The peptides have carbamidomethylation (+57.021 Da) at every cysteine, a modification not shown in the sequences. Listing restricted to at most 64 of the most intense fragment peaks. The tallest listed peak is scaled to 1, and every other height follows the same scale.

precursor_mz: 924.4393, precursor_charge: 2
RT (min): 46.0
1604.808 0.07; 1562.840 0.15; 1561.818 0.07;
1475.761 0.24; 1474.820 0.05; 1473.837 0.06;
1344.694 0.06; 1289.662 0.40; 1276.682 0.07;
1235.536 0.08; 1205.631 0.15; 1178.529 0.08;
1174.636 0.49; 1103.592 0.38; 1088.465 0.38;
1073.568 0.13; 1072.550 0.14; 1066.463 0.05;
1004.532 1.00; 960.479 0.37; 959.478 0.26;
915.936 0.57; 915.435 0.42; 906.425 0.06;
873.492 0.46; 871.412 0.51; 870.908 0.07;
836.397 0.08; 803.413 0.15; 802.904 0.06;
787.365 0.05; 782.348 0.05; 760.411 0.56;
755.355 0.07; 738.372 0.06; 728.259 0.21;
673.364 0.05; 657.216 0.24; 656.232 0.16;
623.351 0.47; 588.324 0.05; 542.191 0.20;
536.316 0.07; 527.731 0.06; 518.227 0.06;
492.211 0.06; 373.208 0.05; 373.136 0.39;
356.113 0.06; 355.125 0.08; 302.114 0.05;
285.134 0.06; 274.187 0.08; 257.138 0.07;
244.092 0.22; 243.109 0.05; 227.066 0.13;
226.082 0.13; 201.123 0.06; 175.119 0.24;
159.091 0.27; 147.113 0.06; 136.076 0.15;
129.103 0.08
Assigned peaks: y1 175.12, y4 536.32, y5 623.35, y6 760.41, y7 873.49, y8 1004.53, y9 1103.59, y10 1174.64, y11 1289.66, y12 1475.76, y12++ 738.37, y13 1604.81, y13++ 802.90, b2 244.09, b3 373.14, b9 1088.47, b2-H2O 226.08, b2-NH3 227.07, b3-H2O 355.13, b3-NH3 356.11, b4-NH3 542.19, b5-H2O 656.23, b5-NH3 657.22, b6-NH3 728.26, parent-H2O++ 915.44, parent-NH3++ 915.94, int(WD) 302.11, imm. W 159.09
Best hit: QDEWDAVMLHSFTLR
Match probability: 99%
Modified residues: none
Chemical formula: C82H122N22O25S
Intensity explained: 68%
Bond coverage: 11 of 14
From protein: Pre-mRNA-processing factor 19 (PRPF19, Q9UMS4)
Location: 79-93
Observed mass: 1846.864 Da

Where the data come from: Origin (species): Homo sapiens. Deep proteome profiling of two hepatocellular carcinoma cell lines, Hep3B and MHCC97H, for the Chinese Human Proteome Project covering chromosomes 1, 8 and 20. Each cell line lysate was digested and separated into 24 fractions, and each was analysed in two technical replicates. Fragmentation used: HCD.